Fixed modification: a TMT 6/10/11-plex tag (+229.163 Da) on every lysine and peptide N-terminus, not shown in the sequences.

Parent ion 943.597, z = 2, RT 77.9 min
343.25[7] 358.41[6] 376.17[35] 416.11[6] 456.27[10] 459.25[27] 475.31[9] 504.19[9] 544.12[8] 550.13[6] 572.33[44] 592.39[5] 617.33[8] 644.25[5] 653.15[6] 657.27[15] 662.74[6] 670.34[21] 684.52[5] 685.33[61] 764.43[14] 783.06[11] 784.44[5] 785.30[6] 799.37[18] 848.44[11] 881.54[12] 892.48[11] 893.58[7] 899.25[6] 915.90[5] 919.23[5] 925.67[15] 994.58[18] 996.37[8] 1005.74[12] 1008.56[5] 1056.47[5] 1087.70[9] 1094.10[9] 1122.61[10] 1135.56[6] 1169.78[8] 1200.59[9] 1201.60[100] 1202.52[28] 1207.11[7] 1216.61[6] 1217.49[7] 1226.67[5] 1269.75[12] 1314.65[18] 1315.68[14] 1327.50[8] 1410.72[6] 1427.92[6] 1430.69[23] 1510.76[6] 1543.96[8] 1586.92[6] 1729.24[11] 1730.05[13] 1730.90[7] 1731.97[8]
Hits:
#1 AGTLLPVIQFLQK (prob. 99%)
Calculated mass: 1885.1807 Da
Protein match: Periodic tryptophan protein 2 homolog (PWP2, Q15269)
Residues: 838-850
Protein's organism: Homo sapiens
Stretches of unproven order: A1-T3, P6-V7
Annotation: 376.17 y1; 459.25 b3; 504.19 y2; 572.33 b4; 617.33 y3; 685.33 b5; 764.43 y4; 784.44 y12-H2O^2+; 881.54 b7; 892.48 y5; 893.58 y5 isotope; 994.58 b8; 1005.74 y6; 1087.70 y7-NH3; 1122.61 b9; 1201.60 y8; 1202.52 y8 isotope; 1269.75 b10; 1314.65 y9; 1315.68 y9 isotope; 1427.92 y10; 1510.76 b12

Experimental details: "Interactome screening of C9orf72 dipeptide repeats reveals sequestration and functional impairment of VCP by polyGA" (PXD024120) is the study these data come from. The sample material stems from Homo sapiens. The sample: strain: HEK293T; material: cells; extract: streptavidin pull-down of biotinylated proteins; mixed conditions: BioID2 alone, BioID2-polyGP, -polyGA, -polyPA, -polyGR, -polyPR, pools. The protease here was trypsin. The mass spectrometer used was Orbitrap Fusion Lumos, with CID as the fragmentation method. Fragment masses are of low resolution, good to about 0.5 m/z.